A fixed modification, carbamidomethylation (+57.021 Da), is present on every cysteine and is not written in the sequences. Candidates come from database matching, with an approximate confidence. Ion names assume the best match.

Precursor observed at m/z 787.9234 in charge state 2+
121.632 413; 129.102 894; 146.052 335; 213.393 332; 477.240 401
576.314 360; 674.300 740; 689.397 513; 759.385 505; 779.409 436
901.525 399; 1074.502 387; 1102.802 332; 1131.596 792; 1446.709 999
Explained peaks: {"y5": 477.240, "y6": 576.314, "b6": 674.300, "y7": 689.397, "precursor-NH3++": 779.409, "y11": 1131.596}
Rank 1: KSEVDDIVLVGGSTR - 0.90
PTMs: none
Theoretical neutral mass: 1573.8312 Da
Explained intensity: 41%
Organism: Aspergillus brasiliensis
Precursor neutral mass: 1573.832 Da
Stretches of unproven order: K1-V4, I7-V8, G11-R15

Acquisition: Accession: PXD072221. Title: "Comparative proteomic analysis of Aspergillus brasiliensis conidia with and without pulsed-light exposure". Sampled organism(s): Aspergillus brasiliensis CBS 101740. enzyme=trypsin. Spectra were acquired on Q Exactive HF.